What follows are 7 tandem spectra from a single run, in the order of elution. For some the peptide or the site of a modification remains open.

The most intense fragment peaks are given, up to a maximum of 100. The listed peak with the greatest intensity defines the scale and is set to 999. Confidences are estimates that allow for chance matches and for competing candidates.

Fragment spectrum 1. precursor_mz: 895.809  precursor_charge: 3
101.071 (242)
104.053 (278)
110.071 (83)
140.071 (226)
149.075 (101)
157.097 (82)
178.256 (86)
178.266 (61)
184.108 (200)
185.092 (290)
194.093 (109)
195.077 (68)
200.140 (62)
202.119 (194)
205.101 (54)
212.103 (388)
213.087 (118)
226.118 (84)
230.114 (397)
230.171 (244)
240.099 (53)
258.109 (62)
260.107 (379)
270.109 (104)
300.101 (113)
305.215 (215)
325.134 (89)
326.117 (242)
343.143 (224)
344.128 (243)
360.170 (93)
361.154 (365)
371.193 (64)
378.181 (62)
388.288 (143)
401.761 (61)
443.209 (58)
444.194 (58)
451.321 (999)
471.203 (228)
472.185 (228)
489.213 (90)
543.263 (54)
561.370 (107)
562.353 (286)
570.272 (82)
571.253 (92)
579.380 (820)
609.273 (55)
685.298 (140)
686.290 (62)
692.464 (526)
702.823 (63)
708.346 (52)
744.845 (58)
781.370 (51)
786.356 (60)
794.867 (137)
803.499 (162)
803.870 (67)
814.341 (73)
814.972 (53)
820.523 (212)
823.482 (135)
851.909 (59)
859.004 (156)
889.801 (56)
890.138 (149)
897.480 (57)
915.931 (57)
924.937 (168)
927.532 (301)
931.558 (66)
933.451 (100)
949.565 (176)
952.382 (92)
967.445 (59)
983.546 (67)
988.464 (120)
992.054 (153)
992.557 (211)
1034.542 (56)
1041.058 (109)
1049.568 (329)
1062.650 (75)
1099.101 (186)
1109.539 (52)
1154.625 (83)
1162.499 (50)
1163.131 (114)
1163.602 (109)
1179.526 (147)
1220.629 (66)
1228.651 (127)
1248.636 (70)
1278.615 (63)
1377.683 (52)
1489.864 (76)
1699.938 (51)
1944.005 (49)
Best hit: QTMQVDEHARPQTTLEQLQK(tmtpro)
Match probability: 0.99
Share of listed intensity explained: 74% | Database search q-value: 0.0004 | Protein: 3-ketoacyl-CoA thiolase, mitochondrial (Acaa2, Q8BWT1) | Precursor neutral mass: 2684.405 Da | Residues the ladder does not order: Q1-T2, P11-T14
Assignments:
451.321,y1+
579.380,y2+
692.464,y3+
230.114,b2+
212.103,b2-H2O+
260.107,internal-MQ
361.154,b3+
1049.568,y15++
927.532,y13++
562.353,y2-NH3+
104.053,M immonium
344.128,b3-NH3+
101.071,a1+
472.185,b4-NH3+
471.203,b4-H2O+
343.143,b3-H2O+
305.215,whole tag
820.523,y4+
992.557,y14++ isotope
202.119,a2+
1099.101,y16++
949.565,y5+
924.937,b16-NH3++
803.499,y4-NH3+
859.004,y12++
992.054,y14++
890.138,p-NH3+++
1179.526,b10-NH3+
685.298,b6-H2O+
823.482,y11++
1228.651,y18++
988.464,b17-H2O++
213.087,b2-NH3+
1163.131,y17++
1041.058,y15-NH3++
561.370,y2-H2O+
933.451,b16++
571.253,b5-NH3+
952.382,b8-NH3+
489.213,b4+
226.118,internal-PQ
110.071,H immonium
1154.625,y17-NH3++
570.272,b5-H2O+
1489.864,y10+
1062.650,y6+
814.341,b7-H2O+
983.546,y14-NH3++
803.870,b14-NH3++
931.558,y5-H2O+
371.193,internal-LEQ
702.823,b12-NH3++
686.290,b6-NH3+
258.109,internal-EQ
889.801,p-H2O+++
240.099,internal-EQ-H2O
814.972,y11-NH3++
1109.539,b19-NH3++

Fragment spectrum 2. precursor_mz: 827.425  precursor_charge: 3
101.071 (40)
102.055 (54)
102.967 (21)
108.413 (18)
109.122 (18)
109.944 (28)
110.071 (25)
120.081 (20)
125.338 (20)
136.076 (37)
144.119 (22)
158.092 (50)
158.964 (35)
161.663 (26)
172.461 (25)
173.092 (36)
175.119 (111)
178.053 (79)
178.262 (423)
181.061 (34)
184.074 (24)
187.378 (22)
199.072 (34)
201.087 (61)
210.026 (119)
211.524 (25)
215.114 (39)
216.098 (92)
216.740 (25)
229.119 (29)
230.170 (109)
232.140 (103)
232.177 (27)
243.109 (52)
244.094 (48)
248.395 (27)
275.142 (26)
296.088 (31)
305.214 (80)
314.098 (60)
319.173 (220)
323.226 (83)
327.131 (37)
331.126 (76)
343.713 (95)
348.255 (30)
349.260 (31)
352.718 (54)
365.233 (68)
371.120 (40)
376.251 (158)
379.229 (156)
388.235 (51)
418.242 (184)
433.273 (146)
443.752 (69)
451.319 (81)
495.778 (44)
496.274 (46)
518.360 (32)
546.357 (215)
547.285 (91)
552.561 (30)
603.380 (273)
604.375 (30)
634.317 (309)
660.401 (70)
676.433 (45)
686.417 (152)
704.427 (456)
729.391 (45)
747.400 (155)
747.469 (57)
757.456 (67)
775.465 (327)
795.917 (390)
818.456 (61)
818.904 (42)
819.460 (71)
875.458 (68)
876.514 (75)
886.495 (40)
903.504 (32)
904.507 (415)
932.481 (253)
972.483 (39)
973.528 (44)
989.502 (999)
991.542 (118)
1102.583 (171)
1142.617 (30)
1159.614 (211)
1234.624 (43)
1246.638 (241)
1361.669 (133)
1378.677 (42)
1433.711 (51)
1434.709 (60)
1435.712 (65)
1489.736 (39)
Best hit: (tmtpro)-AGLGTAESQN(deam)SGLGGQLSEVSGR
Match probability: 0.98
Share of listed intensity explained: 68% | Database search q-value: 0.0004 | Protein: Synaptopodin 2-like protein (Synpo2l, Q8BWB1) | Precursor neutral mass: 2479.253 Da | Residues the ladder does not order: none
Assignments:
989.502,y10+
704.427,b5+
904.507,b7+
775.465,b6+
634.317,y6+
603.380,b4+
932.481,y9+
1246.638,y13+
319.173,y3+
546.357,b3+
1159.614,y12+
418.242,y4+
1102.583,y11+
376.251,b1+
747.400,y7+
686.417,b5-H2O+
433.273,b2+
1361.669,y14+
991.542,b8+
175.119,y1+
232.140,y2+
216.098,internal-SQ
547.285,y5+
305.214,whole tag
331.126,internal-SQN(deam)
876.514,a7+
875.458,y8+
757.456,b6-H2O+
201.087,internal-AE
747.469,a6+
102.055,E immonium
243.109,internal-GGQ
158.092,y1-NH3+
244.094,internal-QN(deam)
729.391,y7-H2O+
676.433,a5+
973.528,b8-H2O+
1234.624,b10+
1378.677,b12+
886.495,b7-H2O+
101.071,Q immonium
1489.736,y15+
215.114,y2-NH3+
972.483,y10-NH3+
173.092,internal-TA
518.360,a3+
348.255,a1+
229.119,internal-EV

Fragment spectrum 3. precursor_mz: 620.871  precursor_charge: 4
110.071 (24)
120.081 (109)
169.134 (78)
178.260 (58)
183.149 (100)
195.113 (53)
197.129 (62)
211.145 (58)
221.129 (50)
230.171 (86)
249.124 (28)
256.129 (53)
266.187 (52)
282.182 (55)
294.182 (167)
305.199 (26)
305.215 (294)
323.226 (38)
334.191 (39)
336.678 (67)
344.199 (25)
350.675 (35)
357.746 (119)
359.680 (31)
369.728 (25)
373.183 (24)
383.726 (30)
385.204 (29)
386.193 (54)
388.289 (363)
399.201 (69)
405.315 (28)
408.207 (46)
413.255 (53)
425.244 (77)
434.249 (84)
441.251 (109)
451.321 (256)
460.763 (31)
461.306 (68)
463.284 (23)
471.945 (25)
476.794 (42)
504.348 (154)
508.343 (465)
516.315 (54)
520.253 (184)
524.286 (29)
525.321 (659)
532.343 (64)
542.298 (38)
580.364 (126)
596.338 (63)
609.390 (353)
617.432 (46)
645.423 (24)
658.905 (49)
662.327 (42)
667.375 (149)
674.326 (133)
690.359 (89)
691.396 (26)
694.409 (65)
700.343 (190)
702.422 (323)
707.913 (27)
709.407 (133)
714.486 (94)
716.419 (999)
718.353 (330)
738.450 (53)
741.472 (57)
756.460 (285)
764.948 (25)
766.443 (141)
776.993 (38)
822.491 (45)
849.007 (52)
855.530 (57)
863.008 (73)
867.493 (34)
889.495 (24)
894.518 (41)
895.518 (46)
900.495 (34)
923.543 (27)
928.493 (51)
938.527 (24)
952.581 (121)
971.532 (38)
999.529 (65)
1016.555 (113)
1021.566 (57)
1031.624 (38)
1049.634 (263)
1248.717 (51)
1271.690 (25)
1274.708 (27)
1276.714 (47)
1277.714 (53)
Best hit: DRTFPTPIAK(tmtpro)PPVFTGK(tmtpro)
Match probability: 0.99
Share of listed intensity explained: 66% | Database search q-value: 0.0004 | Protein: Lipoamide acyltransferase component of branched-chain alpha-keto acid dehydrogenase complex, mitochondrial (Dbt, P53395) | Precursor neutral mass: 2479.455 Da | Residues the ladder does not order: D1-T3, P5-T6
Assignments:
716.419,b10++
525.321,y7++
508.343,y2+
609.390,y3+
718.353,b6+
305.215,whole tag
756.460,y4+
1049.634,y7+
451.321,y1+
700.343,b6-H2O+
520.253,b4+
294.182,internal-PPV
504.348,internal-AK(tmtpro)
952.581,y6+
441.251,internal-PPVF
120.081,F immonium
183.149,internal-PI-CO
714.486,internal-PIAK(tmtpro)
690.359,a6+
169.134,internal-PV-CO
863.008,b13++
399.201,b7-H2O++
999.529,b9+
197.129,internal-PV
211.145,internal-PI
741.472,y8++
855.530,y5+
282.182,internal-PIA
516.315,y7-H2O++
738.450,y4-H2O+
195.113,internal-PP
928.493,b8+
221.129,internal-TF-CO
408.207,b7++
617.432,internal-IAK(tmtpro)
476.794,y6++
776.993,y9++
971.532,a9+
542.298,internal-PPVFT
1031.624,y7-H2O+
350.675,b6-H2O++
900.495,a8+
359.680,b6++
249.124,internal-TF
707.913,b10-NH3++
305.199,y3++
344.199,internal-PVF
764.948,b11++
369.728,y4-H2O++
373.183,b3+

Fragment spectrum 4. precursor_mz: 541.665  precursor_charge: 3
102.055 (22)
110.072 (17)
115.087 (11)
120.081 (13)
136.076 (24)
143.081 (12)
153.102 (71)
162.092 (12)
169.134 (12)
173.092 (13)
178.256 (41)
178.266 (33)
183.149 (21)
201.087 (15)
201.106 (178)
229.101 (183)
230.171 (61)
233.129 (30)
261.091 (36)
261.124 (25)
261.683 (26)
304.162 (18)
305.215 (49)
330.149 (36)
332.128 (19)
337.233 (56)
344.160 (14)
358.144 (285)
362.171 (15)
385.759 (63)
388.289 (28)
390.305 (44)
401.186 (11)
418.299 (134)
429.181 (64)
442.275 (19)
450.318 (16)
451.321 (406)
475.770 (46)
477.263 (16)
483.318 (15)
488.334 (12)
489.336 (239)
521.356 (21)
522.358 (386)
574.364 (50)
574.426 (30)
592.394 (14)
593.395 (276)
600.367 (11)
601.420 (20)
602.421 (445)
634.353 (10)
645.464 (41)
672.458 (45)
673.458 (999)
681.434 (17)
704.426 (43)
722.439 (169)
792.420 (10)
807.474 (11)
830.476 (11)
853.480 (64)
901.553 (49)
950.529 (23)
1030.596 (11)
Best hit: (tmtpro)-IALAPMEAAK(tmtpro)
Match probability: 0.99
Share of listed intensity explained: 83% | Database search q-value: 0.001 | Protein: Solute carrier family 25 member 3 (Slc25a3, Q8VEM8) | Precursor neutral mass: 1621.973 Da | Residues the ladder does not order: none
Assignments:
673.458,b4+
602.421,b3+
451.321,y1+
522.358,y2+
358.144,internal-PME
593.395,y3+
489.336,b2+
229.101,internal-PM
201.106,internal-PM-CO
722.439,y4+
418.299,b1+
853.480,y5+
429.181,internal-APME
305.215,whole tag
901.553,b6+
475.770,y6++
390.305,a1+
704.426,y4-H2O+
645.464,a4+
261.091,internal-ME
574.426,a3+
261.683,y2++
950.529,y6+
102.055,E immonium
332.128,internal-MEA
201.087,internal-EA
173.092,internal-EA-CO
143.081,internal-AA
115.087,internal-AA-CO
1030.596,b7+

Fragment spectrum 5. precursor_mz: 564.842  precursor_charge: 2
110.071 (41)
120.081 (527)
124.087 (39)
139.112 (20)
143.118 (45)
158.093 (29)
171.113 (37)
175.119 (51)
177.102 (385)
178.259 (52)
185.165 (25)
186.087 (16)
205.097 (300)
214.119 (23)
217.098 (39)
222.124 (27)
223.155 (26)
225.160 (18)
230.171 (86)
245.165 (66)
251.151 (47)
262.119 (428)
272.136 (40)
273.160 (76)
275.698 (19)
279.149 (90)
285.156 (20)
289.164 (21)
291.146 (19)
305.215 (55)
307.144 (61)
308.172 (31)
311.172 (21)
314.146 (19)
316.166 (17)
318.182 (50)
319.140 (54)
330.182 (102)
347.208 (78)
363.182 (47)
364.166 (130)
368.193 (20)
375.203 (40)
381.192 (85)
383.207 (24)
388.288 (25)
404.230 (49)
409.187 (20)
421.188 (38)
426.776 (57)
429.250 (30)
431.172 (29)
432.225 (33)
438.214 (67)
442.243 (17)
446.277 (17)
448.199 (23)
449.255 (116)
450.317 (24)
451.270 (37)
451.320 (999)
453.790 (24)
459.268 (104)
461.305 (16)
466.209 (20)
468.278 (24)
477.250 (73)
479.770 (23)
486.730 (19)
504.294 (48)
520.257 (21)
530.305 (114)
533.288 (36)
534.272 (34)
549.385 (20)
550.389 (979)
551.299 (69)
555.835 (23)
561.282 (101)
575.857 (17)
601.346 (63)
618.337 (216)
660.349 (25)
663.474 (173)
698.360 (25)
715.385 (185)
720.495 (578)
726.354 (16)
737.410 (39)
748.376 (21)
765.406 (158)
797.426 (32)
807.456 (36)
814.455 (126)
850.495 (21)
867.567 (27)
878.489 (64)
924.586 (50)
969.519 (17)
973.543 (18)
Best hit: GFGFGLVK(tmtpro)
Match probability: 0.99
Share of listed intensity explained: 58% | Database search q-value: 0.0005 | Protein: Non-selective voltage-gated ion channel VDAC2 (Vdac2, Q60930) | Precursor neutral mass: 1127.669 Da | Residues the ladder does not order: G1-F2
Assignments:
451.320,y1+
550.389,y2+
720.495,y4+
120.081,F immonium
262.119,b3+
177.102,a2+
205.097,b2+
663.474,y3+
561.282,b6-H2O+
381.192,a4+
438.214,a5+
305.215,whole tag
318.182,internal-FGL
924.586,y6+
143.118,internal-GL-CO
375.203,internal-GFGL
171.113,internal-GL
867.567,y5+
660.349,b7-H2O+
448.199,b5-H2O+
555.835,p-H2O++
409.187,b4+
466.209,b5+

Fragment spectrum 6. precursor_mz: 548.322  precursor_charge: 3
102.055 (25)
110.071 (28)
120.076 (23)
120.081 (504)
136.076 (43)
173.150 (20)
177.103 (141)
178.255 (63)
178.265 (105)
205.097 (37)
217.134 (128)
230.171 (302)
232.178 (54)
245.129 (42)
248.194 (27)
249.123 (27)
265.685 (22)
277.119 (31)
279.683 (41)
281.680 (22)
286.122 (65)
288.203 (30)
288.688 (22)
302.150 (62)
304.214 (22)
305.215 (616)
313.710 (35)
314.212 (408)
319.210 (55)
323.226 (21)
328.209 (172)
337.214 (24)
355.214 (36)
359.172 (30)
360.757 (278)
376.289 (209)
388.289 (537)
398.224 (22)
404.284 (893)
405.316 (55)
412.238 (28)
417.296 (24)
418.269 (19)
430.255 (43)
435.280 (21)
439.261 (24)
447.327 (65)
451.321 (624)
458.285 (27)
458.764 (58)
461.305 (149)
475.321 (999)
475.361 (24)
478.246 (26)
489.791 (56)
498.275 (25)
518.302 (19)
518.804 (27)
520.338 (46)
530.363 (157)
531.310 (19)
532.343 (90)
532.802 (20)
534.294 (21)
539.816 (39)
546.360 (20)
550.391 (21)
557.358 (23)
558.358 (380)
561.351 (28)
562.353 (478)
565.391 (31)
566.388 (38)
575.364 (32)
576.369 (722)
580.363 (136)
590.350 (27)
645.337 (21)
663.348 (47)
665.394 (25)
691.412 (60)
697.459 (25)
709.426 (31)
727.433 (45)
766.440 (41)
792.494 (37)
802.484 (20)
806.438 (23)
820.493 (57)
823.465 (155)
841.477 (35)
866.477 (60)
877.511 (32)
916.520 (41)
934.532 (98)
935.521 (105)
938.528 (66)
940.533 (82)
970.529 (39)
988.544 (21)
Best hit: (tmtpro)-VATPFGGFE(-h2o)K(tmtpro)
Match probability: 0.80
Precursor neutral mass: 1641.944 Da
Assignments:
475.321,b2+
404.284,b1+
576.369,b3+
451.321,y1+
305.215,whole tag
120.081,F immonium
562.353,y2+
558.358,b3-H2O+
376.289,a1+
823.465,y5+
177.103,internal-FG-CO
217.134,internal-PF-CO
934.532,b7+
447.327,a2+
302.150,internal-PFG
691.412,y3-H2O+
820.493,b5+
245.129,internal-PF
766.440,y4+
916.520,b7-H2O+
970.529,y6+
205.097,internal-FG
792.494,a5+
355.214,y3++
877.511,b6+
709.426,y3+
359.172,internal-PFGG
412.238,y5++
806.438,y5-NH3+
281.680,y2++
534.294,y7++
802.484,b5-H2O+

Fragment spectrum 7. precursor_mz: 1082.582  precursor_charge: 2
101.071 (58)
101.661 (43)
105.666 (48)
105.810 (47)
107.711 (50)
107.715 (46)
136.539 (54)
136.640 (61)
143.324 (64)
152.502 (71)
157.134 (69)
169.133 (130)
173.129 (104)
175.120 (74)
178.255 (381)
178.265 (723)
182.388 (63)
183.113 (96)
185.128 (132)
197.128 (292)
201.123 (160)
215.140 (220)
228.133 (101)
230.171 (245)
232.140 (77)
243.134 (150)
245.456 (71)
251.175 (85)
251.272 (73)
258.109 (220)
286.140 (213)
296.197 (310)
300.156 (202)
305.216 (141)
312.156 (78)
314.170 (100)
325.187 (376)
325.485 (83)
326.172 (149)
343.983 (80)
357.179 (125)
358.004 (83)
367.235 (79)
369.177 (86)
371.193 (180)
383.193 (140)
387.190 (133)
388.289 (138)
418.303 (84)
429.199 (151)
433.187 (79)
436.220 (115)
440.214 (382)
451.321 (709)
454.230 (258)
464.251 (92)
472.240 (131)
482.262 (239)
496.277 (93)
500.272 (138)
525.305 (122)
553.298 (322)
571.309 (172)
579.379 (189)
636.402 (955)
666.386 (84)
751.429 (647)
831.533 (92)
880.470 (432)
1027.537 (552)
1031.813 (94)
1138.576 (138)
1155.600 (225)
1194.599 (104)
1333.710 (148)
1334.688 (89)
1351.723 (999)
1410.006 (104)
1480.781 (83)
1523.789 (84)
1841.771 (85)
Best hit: LTVADALEPVQFEDGQK(tmtpro)
Match probability: 0.99
Share of listed intensity explained: 68% | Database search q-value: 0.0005 | Protein: cAMP-dependent protein kinase type I-alpha regulatory subunit (Prkar1a, Q9DBC7) | Precursor neutral mass: 2163.149 Da | Residues the ladder does not order: L1-T2, V3-D5, L7-E8, P9-V10
Assignments:
1351.723,y9+
636.402,y3+
451.321,y1+
751.429,y4+
1027.537,y6+
880.470,y5+
325.187,internal-PVQ
553.298,b6-H2O+
296.197,b3-H2O+
197.128,b2-H2O+
454.230,internal-EPVQ
482.262,b5-H2O+
1155.600,y7+
215.140,b2+
258.109,internal-ADA
286.140,internal-VAD
300.156,internal-DAL
579.379,y2+
371.193,internal-ADAL
571.309,b6+
201.123,internal-TV
429.199,internal-DALE
243.134,internal-LE
326.172,internal-EPV
1333.710,y9-H2O+
305.216,whole tag
500.272,b5+
1138.576,y7-NH3+
387.190,internal-TVAD
185.128,internal-AL
357.179,internal-VADA
173.129,internal-TV-CO
228.133,internal-VQ
314.170,internal-ALE
183.113,internal-TV-H2O
1334.688,y9-NH3+
666.386,b7-H2O+
367.235,b4-H2O+
157.134,internal-AL-CO
101.071,Q immonium

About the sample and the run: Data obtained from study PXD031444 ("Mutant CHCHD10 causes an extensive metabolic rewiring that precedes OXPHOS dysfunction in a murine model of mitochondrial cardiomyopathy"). This sample is of Mus musculus origin. The study asks how mutant CHCHD10 drives metabolic rewiring and the mitochondrial integrated stress response in the heart before bioenergetic failure. Heart tissue from CHCHD10 knock-in mutant mice and wild-type controls was profiled by proteomics. Conditions of this sample: material: heart. Proteins were proteolysed with trypsin. Fragment spectra were generated by HCD and measured on Orbitrap Fusion Lumos.